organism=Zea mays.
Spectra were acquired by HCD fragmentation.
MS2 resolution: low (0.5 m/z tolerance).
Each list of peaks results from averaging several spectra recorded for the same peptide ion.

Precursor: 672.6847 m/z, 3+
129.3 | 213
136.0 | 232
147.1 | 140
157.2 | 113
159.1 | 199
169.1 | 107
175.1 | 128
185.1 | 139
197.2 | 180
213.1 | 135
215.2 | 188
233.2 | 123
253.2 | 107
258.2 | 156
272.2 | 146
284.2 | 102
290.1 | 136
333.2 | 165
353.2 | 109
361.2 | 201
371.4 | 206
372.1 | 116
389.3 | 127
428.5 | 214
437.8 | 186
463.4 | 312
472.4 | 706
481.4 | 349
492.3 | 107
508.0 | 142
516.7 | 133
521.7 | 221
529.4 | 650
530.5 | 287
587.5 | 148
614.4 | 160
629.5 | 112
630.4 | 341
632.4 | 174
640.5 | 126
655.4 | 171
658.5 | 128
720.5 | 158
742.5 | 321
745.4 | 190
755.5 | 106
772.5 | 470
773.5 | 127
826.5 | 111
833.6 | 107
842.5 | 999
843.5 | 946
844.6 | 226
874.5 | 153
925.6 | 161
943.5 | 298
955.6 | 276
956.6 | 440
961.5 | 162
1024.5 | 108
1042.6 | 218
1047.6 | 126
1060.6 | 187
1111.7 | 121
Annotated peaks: 147.1 -> y1+ | 215.2 -> a2+ | 333.2 -> y3+ | 437.8 -> b7++ | 481.4 -> b8++ | 529.4 -> y5+ | 530.5 -> y5+ isotope | 587.5 -> b10++ | 632.4 -> b5+ | 658.5 -> y6+ | 745.4 -> b6+ | 755.5 -> y7-NH3+ | 772.5 -> y7+ | 773.5 -> y7+ isotope | 826.5 -> y8-NH3+ | 833.6 -> b15-H2O++ | 842.5 -> b15++ | 843.5 -> y8+ | 844.6 -> y8+ isotope | 874.5 -> b7+ | 943.5 -> b8-H2O+ | 956.6 -> y9+ | 961.5 -> b8+ | 1042.6 -> b9-H2O+ | 1060.6 -> b9+
Matches:
1) ELHDHLESVLANEPVSVK (confidence 0.99)
Modified residues: none | Stretches of unproven order: E1-H5, P14-V15, S16-V17